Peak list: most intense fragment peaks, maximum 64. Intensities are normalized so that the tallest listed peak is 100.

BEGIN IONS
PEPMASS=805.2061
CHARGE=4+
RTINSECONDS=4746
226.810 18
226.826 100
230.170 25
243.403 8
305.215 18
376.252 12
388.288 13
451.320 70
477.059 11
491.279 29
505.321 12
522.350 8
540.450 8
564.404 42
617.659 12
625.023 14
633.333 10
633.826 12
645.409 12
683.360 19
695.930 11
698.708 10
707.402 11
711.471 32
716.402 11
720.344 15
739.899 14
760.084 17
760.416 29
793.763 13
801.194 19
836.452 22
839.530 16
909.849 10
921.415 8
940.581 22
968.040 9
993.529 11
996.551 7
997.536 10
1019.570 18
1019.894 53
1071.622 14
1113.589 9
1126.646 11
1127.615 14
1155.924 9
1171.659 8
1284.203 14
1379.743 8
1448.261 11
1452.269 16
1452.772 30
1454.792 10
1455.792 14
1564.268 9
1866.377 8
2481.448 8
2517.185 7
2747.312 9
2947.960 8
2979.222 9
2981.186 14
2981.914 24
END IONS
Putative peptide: (tmtpro)-ADGGDK(tmtpro)GK(tmtpro)TEQFMTQFLK(tmtpro), 0.99
Mods: a TMTpro tag on the N-terminus, a TMTpro tag on K6, a TMTpro tag on K8 and a TMTpro tag on K18
Monoisotopic mass: 3216.7959 Da
Error: -0.2 ppm
Matched intensity: 36%
Backbone bonds with an ion: 9 of 17
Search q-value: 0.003
Measured neutral mass: 3216.795 Da
Matched peaks: 451.320 (y1), 564.404 (y2), 711.471 (y3), 760.416 (b13+++ 13C), 491.279 (b2), 836.452 (b15+++), 940.581 (y5), 305.215 (cleaved tag), 760.084 (b13+++), 839.530 (y4), 720.344 (b5), 1071.622 (y6), 793.763 (b14+++), 376.252 (b1), 716.402 (b12+++), 909.849 (y16+++), 2481.448 (y13-NH3), 996.551 (y11-NH3++)

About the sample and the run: The peptides come from proteins digested with trypsin. Which instrument? Orbitrap Fusion Lumos.